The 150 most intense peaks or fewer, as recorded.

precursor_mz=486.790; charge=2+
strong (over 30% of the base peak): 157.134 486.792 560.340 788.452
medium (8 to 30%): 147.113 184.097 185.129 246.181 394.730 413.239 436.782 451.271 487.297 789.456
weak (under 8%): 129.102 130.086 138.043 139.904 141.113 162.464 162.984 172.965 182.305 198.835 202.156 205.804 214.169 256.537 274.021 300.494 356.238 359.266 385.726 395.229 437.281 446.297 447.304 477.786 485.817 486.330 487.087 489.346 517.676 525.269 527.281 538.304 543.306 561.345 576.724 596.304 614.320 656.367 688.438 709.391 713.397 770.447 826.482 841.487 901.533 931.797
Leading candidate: AIK[+100.0160]NSIVK 90%
Modified residues: succinylation on K3
Molecular formula: C43H77N11O14
Theoretical neutral mass: 971.5651 Da
Share of listed intensity explained: 82%
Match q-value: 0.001
Taxon: Saccharomyces cerevisiae
Specificity: one end was not made by the enzyme
Annotated peaks: 147.113 [y1]; 246.181 [y2]; 359.266 [y3]; 446.297 [y4]; 560.340 [y5]; 788.452 [y6]; 394.730 [y6++]; 901.533 [y7]; 451.271 [y7++]; 185.129 [b2]; 413.239 [b3]; 527.281 [b4]; 614.320 [b5]; 129.102 [y1-H2O]; 130.086 [y1-NH3]; 770.447 [y6-H2O]; 385.726 [y6-H2O++]; 596.304 [b5-H2O]; 709.391 [b6-H2O]; 157.134 [a2]; 477.786 [prec-H2O++]; 486.792 [prec++]; 395.229 [y6++ isotope]; 447.304 [y4 isotope]; 487.297 [prec++ isotope]; 561.345 [y5 isotope]; 789.456 [y6 isotope]

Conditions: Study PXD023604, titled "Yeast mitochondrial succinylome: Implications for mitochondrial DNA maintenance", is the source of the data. Organism of origin: Saccharomyces cerevisiae. Sample conditions: material: mitochondria (mitoplasts); genotype: wild type; extract: anti-succinyllysine enrichment. The protease here was trypsin. Instrument: LTQ Orbitrap Elite; fragmentation: HCD.